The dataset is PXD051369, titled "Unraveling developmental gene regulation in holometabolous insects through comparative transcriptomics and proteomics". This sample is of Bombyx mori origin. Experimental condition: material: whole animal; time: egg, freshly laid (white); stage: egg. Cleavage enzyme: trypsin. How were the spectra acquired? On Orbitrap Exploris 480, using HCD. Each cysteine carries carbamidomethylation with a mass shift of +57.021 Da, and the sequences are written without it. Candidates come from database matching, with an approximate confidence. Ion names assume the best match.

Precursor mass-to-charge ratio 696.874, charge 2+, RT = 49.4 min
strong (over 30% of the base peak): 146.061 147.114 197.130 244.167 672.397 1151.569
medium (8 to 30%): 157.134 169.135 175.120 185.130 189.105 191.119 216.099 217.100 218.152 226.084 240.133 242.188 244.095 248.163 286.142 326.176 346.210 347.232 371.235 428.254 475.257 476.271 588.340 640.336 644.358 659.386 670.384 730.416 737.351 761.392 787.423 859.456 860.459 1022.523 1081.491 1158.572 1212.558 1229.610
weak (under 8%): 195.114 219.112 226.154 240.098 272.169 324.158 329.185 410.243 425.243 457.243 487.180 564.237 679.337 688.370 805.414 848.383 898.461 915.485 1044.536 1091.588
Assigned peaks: 147.11 is y1, 218.15 is y2, 242.19 is b2, 329.19 is y3-NH3, 346.21 is y3, 371.24 is b3, 457.24 is y4-H2O, 475.26 is y4, 588.34 is y5, 640.34 is y11^2, 688.37 is precursor-NH3^2, 730.42 is y7, 805.41 is b7, 859.46 is y8, 860.46 is y8 isotope, 1022.52 is y9, 1151.57 is y10, 1158.57 is b10-NH3, 1229.61 is b11-NH3
Proposed sequence: IKEYEAAIEQAK (confidence 0.99)
Mods: none
Chemical formula: C62H101N15O21
Calculated monoisotopic mass: 1391.7296 Da
Neutral mass: 1391.733 Da
Order not fixed by the main ion series: none